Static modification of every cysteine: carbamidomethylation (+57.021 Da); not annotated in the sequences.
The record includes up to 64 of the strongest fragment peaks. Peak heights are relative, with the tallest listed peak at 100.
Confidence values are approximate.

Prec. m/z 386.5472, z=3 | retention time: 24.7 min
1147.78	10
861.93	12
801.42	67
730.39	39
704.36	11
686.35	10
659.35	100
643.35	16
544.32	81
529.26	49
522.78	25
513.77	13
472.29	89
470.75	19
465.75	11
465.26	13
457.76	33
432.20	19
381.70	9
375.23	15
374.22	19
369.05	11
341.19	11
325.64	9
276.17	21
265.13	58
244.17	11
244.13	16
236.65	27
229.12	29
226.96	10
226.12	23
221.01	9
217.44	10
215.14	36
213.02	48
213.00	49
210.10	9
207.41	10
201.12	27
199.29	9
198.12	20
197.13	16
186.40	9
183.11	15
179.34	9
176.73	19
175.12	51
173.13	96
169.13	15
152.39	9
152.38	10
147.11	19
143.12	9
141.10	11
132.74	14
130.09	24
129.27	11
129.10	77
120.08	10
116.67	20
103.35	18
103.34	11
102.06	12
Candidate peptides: {"IN[Deamidated]KASGNPVTR": 0.99}
Intensity explained: 28% | Backbone bonds with an ion: 9 of 10 | Protein: Neural cell adhesion molecule 1 (Ncam1, A0A2B4S6H3) | Position in protein: 231-241 | Protein's organism: Stylophora pistillata
Labelled peaks: [(175.12, "y1"), (201.12, "a2"), (229.12, "b2"), (236.65, "y4²⁺"), (276.17, "y2"), (375.23, "y3"), (465.26, "y9²⁺"), (472.29, "y4"), (513.77, "y10-H2O²⁺"), (522.78, "y10²⁺"), (643.35, "y6"), (686.35, "b7"), (730.39, "y7"), (801.42, "y8")]

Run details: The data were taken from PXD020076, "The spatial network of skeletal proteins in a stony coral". The sample derives from Stylophora pistillata. The sample: material: skeleton (cleaned skeletal powder); treatment: BS3 cross-linking; extract: EDTA-soluble skeletal organic matrix. The enzyme used for digestion was trypsin. Spectra from Q Exactive HF.